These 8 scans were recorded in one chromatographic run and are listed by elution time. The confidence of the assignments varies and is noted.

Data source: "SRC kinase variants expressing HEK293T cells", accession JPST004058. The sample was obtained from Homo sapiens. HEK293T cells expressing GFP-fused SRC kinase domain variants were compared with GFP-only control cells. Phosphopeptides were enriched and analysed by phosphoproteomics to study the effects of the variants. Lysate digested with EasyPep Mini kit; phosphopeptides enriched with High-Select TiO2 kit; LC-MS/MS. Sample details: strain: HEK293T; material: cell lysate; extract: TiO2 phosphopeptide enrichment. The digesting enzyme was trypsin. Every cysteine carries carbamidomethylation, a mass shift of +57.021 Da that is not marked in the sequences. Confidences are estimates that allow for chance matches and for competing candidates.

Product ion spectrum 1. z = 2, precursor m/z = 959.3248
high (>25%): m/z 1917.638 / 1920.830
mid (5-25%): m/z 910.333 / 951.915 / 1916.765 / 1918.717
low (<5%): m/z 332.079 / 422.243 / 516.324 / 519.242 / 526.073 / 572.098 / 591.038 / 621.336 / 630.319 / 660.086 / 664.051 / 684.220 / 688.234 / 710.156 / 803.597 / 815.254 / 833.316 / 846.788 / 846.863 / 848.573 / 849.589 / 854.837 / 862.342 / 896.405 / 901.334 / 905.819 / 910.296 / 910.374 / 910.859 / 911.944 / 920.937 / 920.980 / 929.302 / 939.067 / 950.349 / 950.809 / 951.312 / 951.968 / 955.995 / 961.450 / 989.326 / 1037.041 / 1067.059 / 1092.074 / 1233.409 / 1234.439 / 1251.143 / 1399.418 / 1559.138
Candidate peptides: {"KS(ph)DASDMNSDTS(ph)PSCR": 0.35, "KSDAS(ph)DMNSDTS(ph)PSCR": 0.20, "KS(ph)DASDMNS(ph)DTSPSCR": 0.10, "KSDAS(ph)DMNS(ph)DTSPSCR": 0.10}
Fragment ions (first sequence):
mz,ion
519.242,y4
989.326,y8
1234.439,y10
684.220,b6
815.254,b7
929.302,b8
1399.418,b12
910.333,prec-H3PO4²⁺
950.809,prec-NH3²⁺
1917.638,prec
951.312,prec-NH3²⁺ iso1

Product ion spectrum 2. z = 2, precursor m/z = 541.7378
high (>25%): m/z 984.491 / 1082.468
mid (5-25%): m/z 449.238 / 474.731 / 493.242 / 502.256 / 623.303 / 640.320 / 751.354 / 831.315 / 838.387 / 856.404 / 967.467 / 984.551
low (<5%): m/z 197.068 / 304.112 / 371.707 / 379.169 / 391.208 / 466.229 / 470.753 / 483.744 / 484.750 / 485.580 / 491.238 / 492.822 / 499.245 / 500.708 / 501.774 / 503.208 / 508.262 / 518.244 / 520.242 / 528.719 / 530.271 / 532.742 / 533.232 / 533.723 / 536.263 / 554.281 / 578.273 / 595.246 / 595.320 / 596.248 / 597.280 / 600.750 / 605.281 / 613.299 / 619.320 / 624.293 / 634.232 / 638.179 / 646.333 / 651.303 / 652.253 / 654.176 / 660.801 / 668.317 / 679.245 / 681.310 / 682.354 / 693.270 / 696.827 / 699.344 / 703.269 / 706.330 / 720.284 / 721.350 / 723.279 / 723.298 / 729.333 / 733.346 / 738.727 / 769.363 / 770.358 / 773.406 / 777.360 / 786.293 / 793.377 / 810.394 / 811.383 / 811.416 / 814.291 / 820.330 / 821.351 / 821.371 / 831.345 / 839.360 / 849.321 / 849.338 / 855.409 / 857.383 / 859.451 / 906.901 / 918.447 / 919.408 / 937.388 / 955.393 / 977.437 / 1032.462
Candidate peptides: {"RFS(ph)YSQSK": 0.50, "RFSYS(ph)QSK": 0.20, "RFSYSQS(ph)K": 0.10}
Fragment ions (first sequence):
mz,ion
449.238,y4
634.232,b4
849.321,b6
681.310,y6-H3PO4
536.263,b4-H3PO4
623.303,b5-H3PO4
703.269,b5-H2O
751.354,b6-H3PO4
831.315,b6-H2O
838.387,b7-H3PO4
533.232,prec-NH3²⁺
1082.468,prec

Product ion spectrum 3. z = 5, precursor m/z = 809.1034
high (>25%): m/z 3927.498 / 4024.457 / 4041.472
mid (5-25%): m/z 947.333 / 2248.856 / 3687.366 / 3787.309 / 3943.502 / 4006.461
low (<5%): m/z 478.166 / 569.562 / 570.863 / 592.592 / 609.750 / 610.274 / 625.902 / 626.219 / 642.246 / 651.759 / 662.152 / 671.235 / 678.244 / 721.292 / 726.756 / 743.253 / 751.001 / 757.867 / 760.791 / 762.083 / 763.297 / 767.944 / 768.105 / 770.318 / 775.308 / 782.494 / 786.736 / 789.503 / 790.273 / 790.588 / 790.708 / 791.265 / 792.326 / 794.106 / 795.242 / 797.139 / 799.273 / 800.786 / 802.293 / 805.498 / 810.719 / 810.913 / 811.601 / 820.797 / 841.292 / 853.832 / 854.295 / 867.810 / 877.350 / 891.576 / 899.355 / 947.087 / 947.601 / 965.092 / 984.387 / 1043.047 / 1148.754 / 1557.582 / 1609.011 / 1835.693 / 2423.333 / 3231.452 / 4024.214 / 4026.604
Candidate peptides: {"QKPES(ph)DDDS(ph)DRENKGEDTEMQNDSFHSDSHMDR": 0.35, "QKPES(ph)DDDSDRENKGEDT(ph)EMQNDSFHSDSHMDR": 0.15}
Fragment ions (first sequence):
mz,ion
984.387,y8
609.750,y10²⁺
853.832,y14²⁺
569.562,y14³⁺
1835.693,y15
757.867,y31⁵⁺
3687.366,y31-H3PO4
789.503,prec-H3PO4⁵⁺
805.498,prec-H2O⁵⁺
4041.472,prec

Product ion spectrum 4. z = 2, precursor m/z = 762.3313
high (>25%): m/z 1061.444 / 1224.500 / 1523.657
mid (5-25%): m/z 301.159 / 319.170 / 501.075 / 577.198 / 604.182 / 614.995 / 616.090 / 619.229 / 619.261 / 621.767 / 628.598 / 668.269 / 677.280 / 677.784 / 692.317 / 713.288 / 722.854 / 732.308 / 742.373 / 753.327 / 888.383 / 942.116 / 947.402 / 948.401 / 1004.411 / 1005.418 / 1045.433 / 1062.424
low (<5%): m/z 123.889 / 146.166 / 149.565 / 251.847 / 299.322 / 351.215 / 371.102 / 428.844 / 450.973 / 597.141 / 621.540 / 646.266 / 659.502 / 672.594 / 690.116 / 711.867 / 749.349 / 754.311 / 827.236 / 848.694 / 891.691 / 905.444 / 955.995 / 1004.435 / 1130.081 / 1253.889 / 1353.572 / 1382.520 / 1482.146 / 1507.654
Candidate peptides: {"VAEYGGNTLGY(ph)GSR": 0.99}
Fragment ions:
mz,ion
319.170,y3
619.229,y5
732.308,y6
947.402,y8
1004.411,y9
1061.444,y10
1224.500,y11
1353.572,y12
677.280,y12²⁺
905.444,b9
301.159,y3-H2O
668.269,y12-H2O²⁺
753.327,prec-H2O²⁺
1523.657,prec
677.784,y12²⁺ iso1

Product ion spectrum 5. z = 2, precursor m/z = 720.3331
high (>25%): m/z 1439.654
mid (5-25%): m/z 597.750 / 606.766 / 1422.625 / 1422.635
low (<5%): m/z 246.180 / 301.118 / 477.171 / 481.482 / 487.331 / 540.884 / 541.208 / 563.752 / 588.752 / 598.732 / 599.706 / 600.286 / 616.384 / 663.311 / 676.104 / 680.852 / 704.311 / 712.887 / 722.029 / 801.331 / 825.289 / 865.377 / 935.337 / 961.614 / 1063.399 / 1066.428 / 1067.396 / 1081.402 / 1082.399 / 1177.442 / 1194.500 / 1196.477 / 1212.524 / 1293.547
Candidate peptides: {"NISHY(ph)EEQLVK": 0.98}
Fragment ions:
mz,ion
246.180,y2
487.331,y4
1212.524,y9
606.766,y9²⁺
663.311,y10²⁺
477.171,b7²⁺
1081.402,b8
541.208,b8²⁺
1194.500,b9
597.750,b9²⁺
1293.547,b10
935.337,b7-H2O
1063.399,b8-H2O
1177.442,b9-NH3
1439.654,prec
1082.399,b8 iso1

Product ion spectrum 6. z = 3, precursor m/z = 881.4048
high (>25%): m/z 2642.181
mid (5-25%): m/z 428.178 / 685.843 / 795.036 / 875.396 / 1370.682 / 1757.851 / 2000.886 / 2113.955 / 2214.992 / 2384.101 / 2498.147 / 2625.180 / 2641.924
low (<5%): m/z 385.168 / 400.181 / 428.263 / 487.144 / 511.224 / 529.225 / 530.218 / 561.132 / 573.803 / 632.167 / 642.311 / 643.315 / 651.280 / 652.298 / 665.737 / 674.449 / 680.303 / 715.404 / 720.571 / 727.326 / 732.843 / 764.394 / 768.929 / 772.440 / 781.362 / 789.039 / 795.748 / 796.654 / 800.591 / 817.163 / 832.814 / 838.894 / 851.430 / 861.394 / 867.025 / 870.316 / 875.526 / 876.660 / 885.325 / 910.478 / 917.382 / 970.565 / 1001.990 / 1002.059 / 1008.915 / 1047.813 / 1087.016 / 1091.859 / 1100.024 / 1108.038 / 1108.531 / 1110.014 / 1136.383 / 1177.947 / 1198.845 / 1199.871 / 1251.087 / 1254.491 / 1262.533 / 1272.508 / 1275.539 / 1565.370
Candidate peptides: {"GSDPATLY(ph)GSSGVPEPHPGEPVQQR": 0.90}
Fragment ions:
mz,ion
910.478,y8
1370.682,y12
685.843,y12²⁺
1757.851,y17
2000.886,y18
2113.955,y19
2214.992,y20
795.036,y22³⁺
2498.147,y23
428.178,b5
529.225,b6
642.311,b7
885.325,b8
1272.508,b13
511.224,b6-H2O
1254.491,b13-H2O
400.181,a5
875.396,prec-H2O³⁺
2642.181,prec

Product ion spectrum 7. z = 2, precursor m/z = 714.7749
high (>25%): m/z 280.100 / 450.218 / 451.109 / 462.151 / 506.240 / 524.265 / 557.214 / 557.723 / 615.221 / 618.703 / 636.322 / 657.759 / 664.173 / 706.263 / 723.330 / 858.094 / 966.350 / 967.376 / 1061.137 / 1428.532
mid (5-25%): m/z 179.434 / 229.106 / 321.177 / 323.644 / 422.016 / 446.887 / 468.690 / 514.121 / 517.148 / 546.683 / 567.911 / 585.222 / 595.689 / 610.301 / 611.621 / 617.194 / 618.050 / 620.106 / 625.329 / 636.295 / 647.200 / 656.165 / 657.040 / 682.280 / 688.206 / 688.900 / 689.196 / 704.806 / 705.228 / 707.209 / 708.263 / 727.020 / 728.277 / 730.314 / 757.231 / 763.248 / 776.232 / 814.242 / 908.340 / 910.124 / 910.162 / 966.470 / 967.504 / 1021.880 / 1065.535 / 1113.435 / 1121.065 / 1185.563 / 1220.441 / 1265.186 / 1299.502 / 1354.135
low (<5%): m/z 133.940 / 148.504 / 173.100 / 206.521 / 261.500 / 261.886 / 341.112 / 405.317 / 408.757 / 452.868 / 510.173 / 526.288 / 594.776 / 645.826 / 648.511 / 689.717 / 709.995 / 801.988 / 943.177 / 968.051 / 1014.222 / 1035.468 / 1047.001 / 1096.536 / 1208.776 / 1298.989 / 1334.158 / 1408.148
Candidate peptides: {"EDAFY(ph)SWESSK": 0.99}
Fragment ions:
mz,ion
321.177,y3
450.218,y4
636.295,y5
723.330,y6
966.350,y7
1113.435,y8
557.214,y8²⁺
1299.502,y10
688.206,b5-H2O
706.263,prec-NH3²⁺
1428.532,prec
517.148,int(Y(ph)SW)

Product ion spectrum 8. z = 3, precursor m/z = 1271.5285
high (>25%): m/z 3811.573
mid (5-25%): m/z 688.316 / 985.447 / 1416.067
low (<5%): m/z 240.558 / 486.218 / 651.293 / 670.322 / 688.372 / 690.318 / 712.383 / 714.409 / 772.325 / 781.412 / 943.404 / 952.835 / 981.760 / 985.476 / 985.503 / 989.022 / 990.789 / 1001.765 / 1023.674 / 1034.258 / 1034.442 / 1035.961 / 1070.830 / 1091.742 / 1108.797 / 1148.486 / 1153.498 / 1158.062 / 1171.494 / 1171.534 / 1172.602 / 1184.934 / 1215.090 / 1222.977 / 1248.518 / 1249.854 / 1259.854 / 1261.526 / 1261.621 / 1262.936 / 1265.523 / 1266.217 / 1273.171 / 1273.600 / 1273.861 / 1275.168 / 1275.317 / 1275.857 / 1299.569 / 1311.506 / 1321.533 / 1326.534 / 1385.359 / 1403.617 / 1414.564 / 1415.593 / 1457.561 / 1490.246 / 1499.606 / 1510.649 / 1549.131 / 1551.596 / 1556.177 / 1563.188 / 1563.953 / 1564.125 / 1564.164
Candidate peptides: {"QLEDILSTY(ph)CVDNNQGGPGEDGAQGEPAEPEDAEK": 0.50, "QLEDILS(ph)TYCVDNNQGGPGEDGAQGEPAEPEDAEK": 0.05}
Fragment ions (first sequence):
mz,ion
688.316,y6
985.447,y9
1171.494,y11
1299.569,y12
1034.442,y21²⁺
1148.486,y23²⁺
486.218,b4
712.383,b6
1153.498,y11-H2O
1326.534,y26-H2O²⁺
781.412,b7-H2O
1499.606,b12-H2O
1265.523,prec-H2O³⁺